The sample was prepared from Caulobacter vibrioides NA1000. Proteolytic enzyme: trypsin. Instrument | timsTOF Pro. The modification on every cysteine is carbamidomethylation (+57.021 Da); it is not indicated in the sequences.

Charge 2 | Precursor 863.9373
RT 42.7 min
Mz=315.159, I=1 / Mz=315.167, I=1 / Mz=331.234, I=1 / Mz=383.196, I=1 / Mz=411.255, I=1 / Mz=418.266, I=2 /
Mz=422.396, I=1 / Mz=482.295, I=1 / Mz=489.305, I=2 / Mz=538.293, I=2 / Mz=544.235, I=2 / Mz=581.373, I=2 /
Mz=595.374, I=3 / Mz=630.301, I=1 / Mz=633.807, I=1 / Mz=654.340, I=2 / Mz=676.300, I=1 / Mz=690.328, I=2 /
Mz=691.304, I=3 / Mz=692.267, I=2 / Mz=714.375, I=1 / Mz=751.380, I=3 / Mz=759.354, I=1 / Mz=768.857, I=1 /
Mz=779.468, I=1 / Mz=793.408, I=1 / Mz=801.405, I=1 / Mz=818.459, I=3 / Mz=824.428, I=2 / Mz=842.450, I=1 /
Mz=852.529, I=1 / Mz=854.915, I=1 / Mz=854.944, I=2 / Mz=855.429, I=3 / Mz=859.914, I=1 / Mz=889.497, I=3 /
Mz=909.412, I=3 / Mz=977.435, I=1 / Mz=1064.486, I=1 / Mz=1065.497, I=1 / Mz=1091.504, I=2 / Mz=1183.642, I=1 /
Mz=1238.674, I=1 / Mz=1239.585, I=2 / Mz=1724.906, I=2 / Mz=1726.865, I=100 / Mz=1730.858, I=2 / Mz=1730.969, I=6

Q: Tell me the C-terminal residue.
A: It is lysine (K).

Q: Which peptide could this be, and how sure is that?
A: KADNDFFASLEASIAK
Probability correct: 0.99
Also possible: n/a

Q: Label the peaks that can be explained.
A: 315.17 b3 | 331.23 y3 | 418.27 y4 | 489.31 y5 | 544.24 b5 | 691.30 b6 | 818.46 y8 | 854.94 precursor-H2O^2 | 855.43 precursor-NH3^2 | 889.50 y9 | 909.41 b8 | 1091.50 b10-H2O | 1183.64 y11 | 1726.87 precursor

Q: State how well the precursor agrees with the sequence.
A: Taking 863.9360 as the calculated m/z, the error equals +1.6 ppm.

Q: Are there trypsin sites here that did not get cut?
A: Yes; the enzyme missed 1, after K1.

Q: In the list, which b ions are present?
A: b3, b5, b6 and b8.

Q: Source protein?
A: TolA protein (tolA, A0A0H3CD06), residues 121 to 136.